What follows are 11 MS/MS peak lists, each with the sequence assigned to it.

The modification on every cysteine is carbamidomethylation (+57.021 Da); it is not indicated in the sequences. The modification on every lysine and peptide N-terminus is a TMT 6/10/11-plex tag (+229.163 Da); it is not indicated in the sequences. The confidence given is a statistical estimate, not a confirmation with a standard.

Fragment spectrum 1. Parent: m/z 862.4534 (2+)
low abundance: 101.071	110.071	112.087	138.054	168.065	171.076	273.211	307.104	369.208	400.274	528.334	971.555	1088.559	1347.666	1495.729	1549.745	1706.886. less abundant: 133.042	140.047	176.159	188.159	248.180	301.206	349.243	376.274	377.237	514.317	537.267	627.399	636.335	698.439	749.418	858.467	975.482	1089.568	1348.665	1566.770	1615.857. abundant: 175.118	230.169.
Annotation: 112.087 (immonium R-NH3), 133.042 (immonium C(cam)), 175.118 (y1), 230.169 (intact tag), 349.243 (a1), 377.237 (b1), 537.267 (b2), 636.335 (b3), 749.418 (b4), 975.482 (y9), 1088.559 (y10), 1347.666 (y12)
Possible peptides:
1) FCVISNGNVTVER: high

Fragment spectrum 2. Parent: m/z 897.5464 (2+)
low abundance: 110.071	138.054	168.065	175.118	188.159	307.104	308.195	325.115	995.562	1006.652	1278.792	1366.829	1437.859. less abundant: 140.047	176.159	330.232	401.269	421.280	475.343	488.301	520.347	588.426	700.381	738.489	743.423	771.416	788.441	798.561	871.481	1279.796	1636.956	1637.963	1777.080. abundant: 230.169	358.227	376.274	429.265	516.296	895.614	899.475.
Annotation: 230.169 (intact tag), 308.195 (PPL internal), 330.232 (a1), 358.227 (b1), 376.274 (y1), 401.269 (a2), 421.280 (PPLL internal), 429.265 (b2), 475.343 (y2), 488.301 (a3), 516.296 (b3), 520.347 (PPLLV internal), 588.426 (y3), 700.381 (b5), 743.423 (a6), 771.416 (b6), 798.561 (y5), 871.481 (a7), 895.614 (y6), 899.475 (b7), 1006.652 (y7-NH3), 1278.792 (y10)
Possible peptides:
1) QASPSAQPPLLVK: very high

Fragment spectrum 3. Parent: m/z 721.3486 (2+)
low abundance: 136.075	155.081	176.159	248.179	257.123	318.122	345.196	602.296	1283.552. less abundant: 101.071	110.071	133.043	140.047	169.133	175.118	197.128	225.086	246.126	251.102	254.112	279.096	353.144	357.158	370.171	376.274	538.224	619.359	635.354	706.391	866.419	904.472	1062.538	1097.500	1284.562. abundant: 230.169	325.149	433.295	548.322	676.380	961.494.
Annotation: 101.071 (immonium Q), 133.043 (immonium C(cam)), 136.075 (immonium Y), 175.118 (y1), 230.169 (intact tag), 318.122 (y2-NH3), 345.196 (b1), 602.296 (b3), 1097.500 (y8)
Possible peptides:
1) DQEYTQICR: high

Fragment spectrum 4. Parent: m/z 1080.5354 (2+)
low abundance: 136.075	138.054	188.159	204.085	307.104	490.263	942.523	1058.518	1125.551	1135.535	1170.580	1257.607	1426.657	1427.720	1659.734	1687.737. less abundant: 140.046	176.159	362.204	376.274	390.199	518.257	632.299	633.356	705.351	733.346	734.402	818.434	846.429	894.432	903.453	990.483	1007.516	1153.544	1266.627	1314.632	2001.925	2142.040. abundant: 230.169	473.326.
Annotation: 136.075 (immonium Y), 230.169 (intact tag), 362.204 (a1), 376.274 (y1), 390.199 (b1), 473.326 (y2), 490.263 (a2), 518.257 (b2), 632.299 (b3), 633.356 (y3), 705.351 (y10-H2O++), 733.346 (b4), 734.402 (y4), 818.434 (a5), 846.429 (b5), 894.432 (y5), 903.453 (b6), 990.483 (b7), 1007.516 (y6), 1125.551 (a8), 1135.535 (b8-H2O), 1153.544 (b8), 1170.580 (y7), 1257.607 (y8), 1266.627 (b9), 1314.632 (y9), 1426.657 (b10), 1427.720 (y10), 1659.734 (a12), 1687.737 (b12)
Possible peptides:
1) CQNTIGSYICTCPK: very high

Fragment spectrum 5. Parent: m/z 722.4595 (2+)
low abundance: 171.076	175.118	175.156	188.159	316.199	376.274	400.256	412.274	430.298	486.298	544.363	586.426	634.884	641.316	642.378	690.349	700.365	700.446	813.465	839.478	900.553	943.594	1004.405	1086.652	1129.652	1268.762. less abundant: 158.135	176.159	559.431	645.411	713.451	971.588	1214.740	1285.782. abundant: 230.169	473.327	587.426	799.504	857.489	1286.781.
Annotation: 230.169 (intact tag), 376.274 (y1), 473.327 (y2), 486.298 (b5++), 544.363 (y3), 559.431 (a1), 587.426 (b1), 645.411 (y4), 713.451 (p-H2O++), 799.504 (b3), 839.478 (y6-H2O), 857.489 (y6), 900.553 (b4), 943.594 (a5), 971.588 (b5)
Possible peptides:
1) KPDTAPK: very high

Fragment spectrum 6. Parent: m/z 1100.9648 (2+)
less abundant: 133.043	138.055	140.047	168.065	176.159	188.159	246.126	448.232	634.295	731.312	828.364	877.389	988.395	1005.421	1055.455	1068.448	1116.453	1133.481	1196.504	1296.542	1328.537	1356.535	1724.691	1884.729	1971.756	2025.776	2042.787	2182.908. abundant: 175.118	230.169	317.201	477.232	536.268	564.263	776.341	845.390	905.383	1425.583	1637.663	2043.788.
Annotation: 133.043 (immonium C(cam)), 175.118 (y1), 230.169 (intact tag), 317.201 (b1), 448.232 (y3), 477.232 (b2), 536.268 (a3), 564.263 (b3), 634.295 (y5), 731.312 (y6-NH3), 776.341 (b5), 828.364 (y7-NH3), 845.390 (y7), 877.389 (a6), 905.383 (b6), 988.395 (y8-NH3), 1005.421 (y8), 1068.448 (b7), 1116.453 (y9-NH3), 1133.481 (y9), 1196.504 (b8), 1296.542 (y10), 1328.537 (a9), 1356.535 (b9), 1425.583 (y11), 1637.663 (y13), 1724.691 (y14), 1884.729 (y15)
Possible peptides:
1) SCSPDEYQCPNGECIR: very high

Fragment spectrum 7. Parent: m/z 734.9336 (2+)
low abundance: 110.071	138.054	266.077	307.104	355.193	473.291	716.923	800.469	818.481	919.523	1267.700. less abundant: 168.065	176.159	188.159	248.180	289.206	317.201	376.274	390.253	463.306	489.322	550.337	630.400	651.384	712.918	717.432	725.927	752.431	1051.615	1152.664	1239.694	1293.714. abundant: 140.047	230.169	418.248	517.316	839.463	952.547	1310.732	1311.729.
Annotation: 230.169 (intact tag), 289.206 (a1), 317.201 (b1), 376.274 (y1), 390.253 (a2), 418.248 (b2), 463.306 (y2), 489.322 (a3), 517.316 (b3), 550.337 (y3), 630.400 (b4), 651.384 (y4), 717.432 (b5), 725.927 (p-H2O++), 752.431 (y5), 800.469 (b6-H2O), 818.481 (b6), 839.463 (y6), 919.523 (b7), 952.547 (y7), 1051.615 (y8), 1152.664 (y9)
Possible peptides:
1) STVLSTTSSK: very high

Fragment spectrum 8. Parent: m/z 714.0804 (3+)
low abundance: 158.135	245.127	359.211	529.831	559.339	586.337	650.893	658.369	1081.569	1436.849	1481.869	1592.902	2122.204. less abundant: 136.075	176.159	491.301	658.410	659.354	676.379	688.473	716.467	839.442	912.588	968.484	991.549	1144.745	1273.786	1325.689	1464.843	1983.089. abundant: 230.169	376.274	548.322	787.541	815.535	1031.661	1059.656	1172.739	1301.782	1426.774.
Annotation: 136.075 (immonium Y), 230.169 (intact tag), 245.127 (PF internal), 359.211 (b1), 376.274 (y1), 491.301 (y2), 548.322 (y3), 658.369 (y4-H2O), 659.354 (y4-NH3), 676.379 (y4), 688.473 (a2), 716.467 (b2), 787.541 (a3), 815.535 (b3), 839.442 (y5), 912.588 (b4), 968.484 (y6), 1031.661 (a5), 1059.656 (b5), 1081.569 (y7), 1144.745 (a6), 1172.739 (b6), 1273.786 (a7), 1301.782 (b7), 1325.689 (y9), 1436.849 (a8), 1464.843 (b8), 1592.902 (b9)
Possible peptides:
1) EKVPFIEYQGDK: very high

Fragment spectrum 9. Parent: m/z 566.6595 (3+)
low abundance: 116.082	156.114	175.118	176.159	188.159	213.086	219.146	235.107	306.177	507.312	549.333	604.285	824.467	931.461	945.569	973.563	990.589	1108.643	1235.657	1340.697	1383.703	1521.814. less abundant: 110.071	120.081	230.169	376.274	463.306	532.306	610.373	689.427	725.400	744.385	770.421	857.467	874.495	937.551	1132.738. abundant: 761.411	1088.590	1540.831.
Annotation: 120.081 (immonium F), 213.086 (PD internal), 230.169 (intact tag), 235.107 (FS internal), 376.274 (y1), 463.306 (y2), 532.306 (b2-NH3), 549.333 (b2), 610.373 (y3), 725.400 (y4), 744.385 (b4-NH3), 761.411 (b4), 824.467 (y5), 857.467 (b5-NH3), 874.495 (b5), 937.551 (y6), 945.569 (a6), 973.563 (b6), 1088.590 (b7), 1235.657 (b8)
Possible peptides:
1) YRPDLVDFSK: very high

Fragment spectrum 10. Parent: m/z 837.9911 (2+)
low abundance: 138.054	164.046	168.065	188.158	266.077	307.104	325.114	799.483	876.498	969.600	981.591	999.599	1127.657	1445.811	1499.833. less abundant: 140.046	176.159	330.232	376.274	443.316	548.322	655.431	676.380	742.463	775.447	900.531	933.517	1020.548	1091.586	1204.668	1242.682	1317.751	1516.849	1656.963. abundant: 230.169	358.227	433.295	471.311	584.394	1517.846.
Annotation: 230.169 (intact tag), 330.232 (a1), 358.227 (b1), 376.274 (y1), 433.295 (y2), 443.316 (a2), 471.311 (b2), 548.322 (y3), 584.394 (b3), 655.431 (b4), 676.380 (y4), 742.463 (b5), 775.447 (y5), 799.483 (b6), 876.498 (y6), 900.531 (b7), 933.517 (y7), 981.591 (b8-H2O), 999.599 (b8), 1020.548 (y8), 1091.586 (y9), 1127.657 (b9), 1204.668 (y10), 1242.682 (b10), 1317.751 (y11)
Possible peptides:
1) QILASGTVQDGK: very high

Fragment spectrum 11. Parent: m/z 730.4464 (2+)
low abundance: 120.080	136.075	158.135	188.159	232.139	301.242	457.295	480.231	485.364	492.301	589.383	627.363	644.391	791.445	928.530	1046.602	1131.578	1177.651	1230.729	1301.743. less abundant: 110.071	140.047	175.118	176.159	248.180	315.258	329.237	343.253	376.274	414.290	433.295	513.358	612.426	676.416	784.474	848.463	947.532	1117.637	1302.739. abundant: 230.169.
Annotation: 230.169 (intact tag), 315.258 (a1), 343.253 (b1), 376.274 (y1), 414.290 (b2), 433.295 (y2), 485.364 (a3), 513.358 (b3), 589.383 (y4), 612.426 (b4), 676.416 (y5), 784.474 (b6), 791.445 (y6), 848.463 (y7), 928.530 (b8), 947.532 (y8), 1046.602 (y9), 1117.637 (y10)
Possible peptides:
1) IAVVGDSGVGK: very high

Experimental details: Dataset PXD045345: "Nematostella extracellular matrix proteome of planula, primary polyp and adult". This one is from Nematostella vectensis. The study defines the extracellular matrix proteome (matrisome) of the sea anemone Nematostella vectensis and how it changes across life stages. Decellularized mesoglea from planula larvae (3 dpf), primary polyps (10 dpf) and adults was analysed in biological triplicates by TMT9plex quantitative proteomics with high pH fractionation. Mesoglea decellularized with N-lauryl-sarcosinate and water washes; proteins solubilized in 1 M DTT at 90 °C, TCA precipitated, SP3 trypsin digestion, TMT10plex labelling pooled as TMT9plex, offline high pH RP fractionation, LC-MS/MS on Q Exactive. Proteolysis was carried out with trypsin. Instrument for these spectra: Q Exactive.